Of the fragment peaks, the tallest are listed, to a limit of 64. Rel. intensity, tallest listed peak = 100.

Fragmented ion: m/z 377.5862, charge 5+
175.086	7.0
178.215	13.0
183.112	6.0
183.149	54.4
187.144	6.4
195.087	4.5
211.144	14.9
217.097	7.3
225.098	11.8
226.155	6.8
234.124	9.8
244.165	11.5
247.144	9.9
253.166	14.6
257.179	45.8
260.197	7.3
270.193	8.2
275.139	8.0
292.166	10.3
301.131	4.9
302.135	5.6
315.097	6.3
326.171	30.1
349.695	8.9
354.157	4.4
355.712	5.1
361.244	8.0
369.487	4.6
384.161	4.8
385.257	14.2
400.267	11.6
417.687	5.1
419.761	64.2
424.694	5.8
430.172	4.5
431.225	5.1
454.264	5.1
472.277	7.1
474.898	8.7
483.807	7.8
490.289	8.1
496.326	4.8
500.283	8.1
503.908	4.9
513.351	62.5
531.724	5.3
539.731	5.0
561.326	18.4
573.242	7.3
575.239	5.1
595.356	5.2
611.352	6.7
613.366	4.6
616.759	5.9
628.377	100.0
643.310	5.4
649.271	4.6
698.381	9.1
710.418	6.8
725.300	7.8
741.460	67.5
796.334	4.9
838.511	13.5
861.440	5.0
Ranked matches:
- LNFSHGTHEYHAETIK (probable)
Chemical formula: C84H122N24O26; Precursor mass error: -0.8 ppm; Explained intensity: 11%; Backbone bonds with an ion: 9 of 15; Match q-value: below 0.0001; From protein: Pyruvate kinase PKM (PKM, P14618); Position in protein: 74-89
Ion assignments: 561.33 y5 | 698.38 y6 | 349.70 y6 2+ | 474.90 y12 3+ | 490.29 y4 | 361.24 y3 | 260.20 y2 | 472.28 y4-H2O | 643.31 y11 2+ | 431.23 y7 2+ | 861.44 y7 | 503.91 y13 3+

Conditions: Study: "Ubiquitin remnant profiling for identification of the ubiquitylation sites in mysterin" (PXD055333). Organism: Homo sapiens. Sample details: strain: HEK293T; material: cells; genotype: mysterin ATPase mutant (K2426A/K2775A) overexpression; extract: K-ε-GG ubiquitin remnant peptide enrichment. The protein sample was treated with trypsin for digestion. Mass spectrometer: Orbitrap Fusion Lumos. Fragmentation method: HCD.